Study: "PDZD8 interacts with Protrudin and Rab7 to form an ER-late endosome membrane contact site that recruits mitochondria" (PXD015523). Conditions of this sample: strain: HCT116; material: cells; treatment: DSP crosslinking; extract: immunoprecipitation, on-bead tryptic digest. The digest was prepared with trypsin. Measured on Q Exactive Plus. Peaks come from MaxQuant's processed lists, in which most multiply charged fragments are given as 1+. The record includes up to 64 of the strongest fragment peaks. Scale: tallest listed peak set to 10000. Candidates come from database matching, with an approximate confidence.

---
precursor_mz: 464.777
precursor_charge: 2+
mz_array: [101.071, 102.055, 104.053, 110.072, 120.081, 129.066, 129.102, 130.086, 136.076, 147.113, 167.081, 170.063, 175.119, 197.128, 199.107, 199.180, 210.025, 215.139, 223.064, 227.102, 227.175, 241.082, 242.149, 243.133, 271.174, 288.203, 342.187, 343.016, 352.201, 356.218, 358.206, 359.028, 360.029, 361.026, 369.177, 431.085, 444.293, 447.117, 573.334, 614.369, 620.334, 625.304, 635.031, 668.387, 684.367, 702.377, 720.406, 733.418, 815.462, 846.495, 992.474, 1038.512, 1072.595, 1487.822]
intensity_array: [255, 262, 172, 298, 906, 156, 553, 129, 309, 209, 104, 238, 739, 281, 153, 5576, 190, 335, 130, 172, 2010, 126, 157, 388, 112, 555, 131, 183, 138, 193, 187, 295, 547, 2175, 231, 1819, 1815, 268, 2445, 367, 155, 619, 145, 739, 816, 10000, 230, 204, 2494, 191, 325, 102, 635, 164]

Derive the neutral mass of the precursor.
It comes to 927.539 Da, via (m/z − 1.00728) × 2.

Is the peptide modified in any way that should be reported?
No modifications to list.

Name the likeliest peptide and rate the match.
- LLEEGVLR - 99%

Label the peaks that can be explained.
| m/z | ion |
|---|---|
| 102.055 | imm(E) |
| 175.119 | y1+ |
| 199.180 | a2+ |
| 215.139 | LE-CO internal |
| 227.175 | b2+ |
| 243.133 | LE internal |
| 271.174 | y2-NH3+ |
| 288.203 | y2+ |
| 356.218 | b3+ |
| 444.293 | y4+ |
| 573.334 | y5+ |
| 684.367 | y6-H2O+ |
| 702.377 | y6+ |
| 815.462 | y7+ |

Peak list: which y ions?
y1, y2, y4, y5, y6 and y7.

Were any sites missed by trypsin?
No missed cleavages.

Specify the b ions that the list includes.
b2 and b3.

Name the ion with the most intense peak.
m/z 702.377 is due to y6+, that is, the last 6 residues (EEGVLR), charge 1+.